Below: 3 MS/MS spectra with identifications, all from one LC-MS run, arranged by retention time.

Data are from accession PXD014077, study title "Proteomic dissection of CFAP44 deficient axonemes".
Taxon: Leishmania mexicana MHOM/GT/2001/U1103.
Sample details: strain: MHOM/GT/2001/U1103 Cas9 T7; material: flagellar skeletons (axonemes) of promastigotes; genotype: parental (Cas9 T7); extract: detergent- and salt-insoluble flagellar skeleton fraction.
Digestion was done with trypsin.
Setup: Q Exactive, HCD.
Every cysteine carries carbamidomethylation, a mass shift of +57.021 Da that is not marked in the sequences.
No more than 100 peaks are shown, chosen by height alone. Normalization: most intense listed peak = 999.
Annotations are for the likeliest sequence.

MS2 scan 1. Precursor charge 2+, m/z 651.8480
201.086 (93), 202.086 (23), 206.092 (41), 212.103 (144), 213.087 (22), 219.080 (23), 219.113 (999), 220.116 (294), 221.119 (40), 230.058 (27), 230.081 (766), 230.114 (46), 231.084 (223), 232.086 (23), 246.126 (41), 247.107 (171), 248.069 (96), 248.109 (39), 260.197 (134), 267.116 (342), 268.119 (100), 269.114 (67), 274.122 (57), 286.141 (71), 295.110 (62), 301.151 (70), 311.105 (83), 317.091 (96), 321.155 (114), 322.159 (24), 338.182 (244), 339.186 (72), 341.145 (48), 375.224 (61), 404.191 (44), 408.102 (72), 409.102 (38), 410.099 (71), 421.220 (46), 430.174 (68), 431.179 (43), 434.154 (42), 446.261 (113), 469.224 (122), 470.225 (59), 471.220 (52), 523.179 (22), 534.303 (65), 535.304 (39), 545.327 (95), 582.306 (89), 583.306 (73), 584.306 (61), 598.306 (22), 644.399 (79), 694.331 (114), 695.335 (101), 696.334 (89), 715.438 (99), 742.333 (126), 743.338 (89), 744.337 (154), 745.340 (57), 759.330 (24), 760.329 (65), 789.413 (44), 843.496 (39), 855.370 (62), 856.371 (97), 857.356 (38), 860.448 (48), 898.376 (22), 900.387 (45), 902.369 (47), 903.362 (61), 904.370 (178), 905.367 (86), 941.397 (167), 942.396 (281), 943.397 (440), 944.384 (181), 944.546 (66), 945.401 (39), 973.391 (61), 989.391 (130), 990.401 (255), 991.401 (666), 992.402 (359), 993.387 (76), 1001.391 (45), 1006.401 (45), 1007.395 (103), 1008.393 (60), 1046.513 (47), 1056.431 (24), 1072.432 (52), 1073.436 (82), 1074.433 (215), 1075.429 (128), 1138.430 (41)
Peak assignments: 260.20 is y2+, 375.22 is y3+, 446.26 is y4+, 545.33 is y5+, 644.40 is y6+, 715.44 is y7+, 843.50 is y8+, 944.55 is y9+, 230.11 is b3+, 212.10 is b3-H2O+, 341.15 is b4-H2O+
Candidate: ASAETQAVVADLK (good, 90%)

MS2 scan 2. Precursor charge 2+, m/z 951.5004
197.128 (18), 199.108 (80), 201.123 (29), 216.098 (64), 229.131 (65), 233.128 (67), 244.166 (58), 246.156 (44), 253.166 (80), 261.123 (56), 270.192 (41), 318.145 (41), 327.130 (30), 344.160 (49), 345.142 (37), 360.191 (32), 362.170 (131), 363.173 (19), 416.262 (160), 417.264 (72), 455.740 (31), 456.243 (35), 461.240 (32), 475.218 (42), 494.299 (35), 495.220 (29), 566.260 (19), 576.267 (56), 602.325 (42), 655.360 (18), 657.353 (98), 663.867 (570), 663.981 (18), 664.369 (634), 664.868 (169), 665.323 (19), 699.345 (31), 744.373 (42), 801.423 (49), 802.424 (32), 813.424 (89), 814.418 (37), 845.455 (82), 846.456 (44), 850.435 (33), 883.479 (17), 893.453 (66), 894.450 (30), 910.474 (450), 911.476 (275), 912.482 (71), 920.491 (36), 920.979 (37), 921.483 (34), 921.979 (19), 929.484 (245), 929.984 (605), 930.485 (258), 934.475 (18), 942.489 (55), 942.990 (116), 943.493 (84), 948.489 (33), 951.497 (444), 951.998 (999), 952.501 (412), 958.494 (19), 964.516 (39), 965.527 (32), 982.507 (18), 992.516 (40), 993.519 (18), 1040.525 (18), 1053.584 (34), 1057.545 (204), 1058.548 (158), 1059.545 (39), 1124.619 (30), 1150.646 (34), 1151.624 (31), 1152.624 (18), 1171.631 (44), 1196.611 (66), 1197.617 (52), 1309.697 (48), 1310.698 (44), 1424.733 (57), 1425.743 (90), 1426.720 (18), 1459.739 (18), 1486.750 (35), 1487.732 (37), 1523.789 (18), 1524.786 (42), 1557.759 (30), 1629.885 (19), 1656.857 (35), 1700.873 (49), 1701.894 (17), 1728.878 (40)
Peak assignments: 246.16 is y2+, 416.26 is y4+, 602.33 is y6+, 813.42 is y8+, 910.47 is y9+, 455.74 is y9++, 1057.55 is y10+, 663.87 is y12++, 199.11 is b2+, 362.17 is b3+, 461.24 is b4+, 576.27 is b5+, 845.46 is b7+, 992.52 is b8+, 1486.75 is b13+, 1557.76 is b14+, 1656.86 is b15+, 229.13 is y2-NH3+, 699.35 is y7-NH3+, 893.45 is y9-NH3+, 1040.53 is y10-NH3+, 1196.61 is y11-NH3+, 1309.70 is y12-NH3+, 655.36 is y12-NH3++, 1424.73 is y13-NH3+, 1523.79 is y14-NH3+, 344.16 is b3-H2O+, 942.49 is precursor-H2O++, 942.99 is precursor-NH3++, 951.50 is precursor++, 233.13 is internal-PY-CO, 261.12 is internal-PY, 270.19 is internal-LR, 360.19 is internal-PYV, 417.26 is internal-LRF, 475.22 is internal-PYVD, 495.22 is internal-PPNGE, 566.26 is internal-PPNGEA, 363.17 is b3+ isotope, 456.24 is y9++ isotope, 664.37 is y12++ isotope, 664.87 is y12++ 2nd isotope, 846.46 is b7+ isotope, 894.45 is y9-NH3+ isotope, 911.48 is y9+ isotope, 912.48 is y9+ 2nd isotope, 943.49 is precursor-NH3++ isotope, 952.00 is precursor++ isotope, 952.50 is precursor++ 2nd isotope, 993.52 is b8+ isotope, 1058.55 is y10+ isotope, 1059.55 is y10+ 2nd isotope, 1197.62 is y11-NH3+ isotope, 1310.70 is y12-NH3+ isotope, 1425.74 is y13-NH3+ isotope
Candidate: TPYVDLRFPPNGEAVAR (firm, 99%)

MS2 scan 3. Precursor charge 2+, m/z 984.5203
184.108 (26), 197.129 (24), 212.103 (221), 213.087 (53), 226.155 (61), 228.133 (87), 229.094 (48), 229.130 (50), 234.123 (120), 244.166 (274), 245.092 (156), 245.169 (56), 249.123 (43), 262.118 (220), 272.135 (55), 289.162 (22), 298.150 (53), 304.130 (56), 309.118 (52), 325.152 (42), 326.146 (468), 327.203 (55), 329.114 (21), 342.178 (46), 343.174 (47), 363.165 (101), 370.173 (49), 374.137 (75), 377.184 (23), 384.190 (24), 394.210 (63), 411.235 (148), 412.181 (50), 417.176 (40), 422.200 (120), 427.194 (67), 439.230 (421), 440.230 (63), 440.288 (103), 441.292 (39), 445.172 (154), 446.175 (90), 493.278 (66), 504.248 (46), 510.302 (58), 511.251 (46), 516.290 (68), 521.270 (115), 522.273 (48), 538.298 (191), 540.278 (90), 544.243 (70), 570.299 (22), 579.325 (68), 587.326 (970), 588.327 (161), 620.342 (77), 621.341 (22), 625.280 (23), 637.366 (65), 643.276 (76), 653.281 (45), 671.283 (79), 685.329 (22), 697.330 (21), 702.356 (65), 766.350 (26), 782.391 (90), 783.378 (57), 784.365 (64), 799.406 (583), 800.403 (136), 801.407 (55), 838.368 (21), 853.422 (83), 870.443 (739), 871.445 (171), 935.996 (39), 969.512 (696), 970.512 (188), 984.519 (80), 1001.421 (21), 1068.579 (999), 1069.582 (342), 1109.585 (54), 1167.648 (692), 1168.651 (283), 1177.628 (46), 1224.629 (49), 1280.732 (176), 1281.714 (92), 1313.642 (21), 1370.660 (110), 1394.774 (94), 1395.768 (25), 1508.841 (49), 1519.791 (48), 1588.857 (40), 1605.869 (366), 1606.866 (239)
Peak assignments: 289.16 is y2+, 516.29 is y5+, 587.33 is y6+, 702.36 is y7+, 799.41 is y8+, 870.44 is y9+, 969.51 is y10+, 1068.58 is y11+, 1167.65 is y12+, 1280.73 is y13+, 1394.77 is y14+, 1605.87 is y16+, 262.12 is b2+, 363.17 is b3+, 272.14 is y2-NH3+, 570.30 is y6-NH3+, 685.33 is y7-NH3+, 853.42 is y9-NH3+, 1588.86 is y16-NH3+, 245.09 is b2-NH3+, 671.28 is b6-NH3+, 783.38 is b7-H2O+, 784.37 is b7-NH3+, 234.12 is a2+, 984.52 is precursor++, 184.11 is internal-PN-CO, 212.10 is internal-PN, 213.09 is internal-PD, 228.13 is internal-NL, 229.09 is internal-NN, 249.12 is internal-FT, 326.15 is internal-PNN, 327.20 is internal-NLV, 342.18 is internal-NNL, 412.18 is internal-PDAGA, 427.19 is internal-TPNN, 439.23 is internal-PNNL, 511.25 is internal-PDAGAV, 538.30 is internal-PNNLV, 637.37 is internal-PNNLVV, 440.23 is internal-PNNL isotope, 588.33 is y6+ isotope, 800.40 is y8+ isotope, 801.41 is y8+ 2nd isotope, 871.45 is y9+ isotope, 970.51 is y10+ isotope, 1069.58 is y11+ isotope, 1168.65 is y12+ isotope, 1395.77 is y14+ isotope, 1606.87 is y16+ isotope
Candidate: NFTPNNLVVVAPDAGAVNR (firm, 99%)